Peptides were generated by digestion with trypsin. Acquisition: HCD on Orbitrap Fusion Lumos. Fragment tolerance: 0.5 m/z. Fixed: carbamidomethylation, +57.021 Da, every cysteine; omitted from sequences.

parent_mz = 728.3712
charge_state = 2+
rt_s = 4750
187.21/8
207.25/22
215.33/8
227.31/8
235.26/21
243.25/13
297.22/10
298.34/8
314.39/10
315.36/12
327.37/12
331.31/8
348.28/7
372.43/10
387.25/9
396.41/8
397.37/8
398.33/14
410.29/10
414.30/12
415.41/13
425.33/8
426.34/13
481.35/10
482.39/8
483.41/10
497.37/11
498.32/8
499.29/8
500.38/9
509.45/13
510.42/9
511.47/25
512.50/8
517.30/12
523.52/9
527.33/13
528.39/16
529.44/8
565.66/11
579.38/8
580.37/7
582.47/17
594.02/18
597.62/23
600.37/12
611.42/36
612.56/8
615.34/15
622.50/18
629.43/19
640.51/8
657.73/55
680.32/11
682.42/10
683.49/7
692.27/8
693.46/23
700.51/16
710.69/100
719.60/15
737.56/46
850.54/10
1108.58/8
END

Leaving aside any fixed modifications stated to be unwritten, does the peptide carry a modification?
None to report.

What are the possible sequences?
SFLEELGYWGVR
Probability: 99%

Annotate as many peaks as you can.
737.56 (y6), 611.42 (y10++), 207.25 (a2), 235.26 (b2), 517.30 (y4), 680.32 (y5), 314.39 (y3-NH3), 850.54 (y7), 500.38 (y4-NH3), 331.31 (y3), 499.29 (y4-H2O), 1108.58 (y9), 348.28 (b3)

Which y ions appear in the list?
y3, y4, y5, y6, y7, y9 and y10.

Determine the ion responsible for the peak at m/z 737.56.
You are looking at y6 at m/z 737.56, which corresponds to the last 6 residues (GYWGVR), charge 1+.

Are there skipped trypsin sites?
No site was missed.